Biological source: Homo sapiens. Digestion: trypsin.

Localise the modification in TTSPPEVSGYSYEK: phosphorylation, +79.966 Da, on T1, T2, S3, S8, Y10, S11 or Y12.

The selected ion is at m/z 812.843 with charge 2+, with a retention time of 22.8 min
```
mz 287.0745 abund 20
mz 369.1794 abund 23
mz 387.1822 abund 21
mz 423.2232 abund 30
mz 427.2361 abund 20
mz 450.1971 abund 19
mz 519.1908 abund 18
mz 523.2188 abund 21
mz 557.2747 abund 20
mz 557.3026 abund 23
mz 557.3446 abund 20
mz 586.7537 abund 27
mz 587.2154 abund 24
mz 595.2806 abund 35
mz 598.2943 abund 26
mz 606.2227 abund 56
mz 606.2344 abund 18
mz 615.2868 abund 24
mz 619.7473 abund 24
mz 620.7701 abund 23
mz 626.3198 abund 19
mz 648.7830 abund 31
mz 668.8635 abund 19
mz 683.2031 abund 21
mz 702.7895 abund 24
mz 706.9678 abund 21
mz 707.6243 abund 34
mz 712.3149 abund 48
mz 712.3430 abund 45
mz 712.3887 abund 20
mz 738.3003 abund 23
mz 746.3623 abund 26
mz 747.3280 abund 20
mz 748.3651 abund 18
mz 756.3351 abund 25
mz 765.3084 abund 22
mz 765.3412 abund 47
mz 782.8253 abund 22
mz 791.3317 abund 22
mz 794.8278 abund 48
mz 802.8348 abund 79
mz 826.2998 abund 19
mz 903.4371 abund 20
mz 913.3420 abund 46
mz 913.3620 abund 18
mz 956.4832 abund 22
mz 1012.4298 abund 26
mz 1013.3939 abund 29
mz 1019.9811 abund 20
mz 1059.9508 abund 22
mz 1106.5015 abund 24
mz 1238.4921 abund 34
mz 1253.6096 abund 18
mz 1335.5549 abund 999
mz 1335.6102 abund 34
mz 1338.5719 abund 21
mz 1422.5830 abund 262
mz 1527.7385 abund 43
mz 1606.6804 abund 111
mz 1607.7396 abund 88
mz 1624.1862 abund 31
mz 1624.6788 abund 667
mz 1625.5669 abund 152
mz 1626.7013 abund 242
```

site: Y12 | peptide: TTSPPEVSGYSY[Phospho]EK. The observation of y3 at 519.1908 and b11 at 1106.5015 is consistent with Y12 and inconsistent with S11. Y12 fits y3 at 519.1908, y4 at 606.2227 and b11 at 1106.5015; the alternative, Y10, fails to. ion(s): y4 at 606.2227, y6 at 826.2998 and b11 at 1106.5015 | fits: Y12 | does not fit: S8.

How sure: firm, 99%
Fragment assignments:
- y3, 519.1908
- y4, 606.2227
- y6, 826.2998
- y7, 913.3420
- y10, 1238.4921
- y10++, 619.7473
- y11, 1335.5549
- y12, 1422.5830
- b4, 387.1822
- b7, 712.3430
- b11, 1106.5015
- y12-H2O++, 702.7895
- b4-H2O, 369.1794
- b6-H2O, 595.2806
- precursor, 1624.6788
- PPEV internal, 423.2232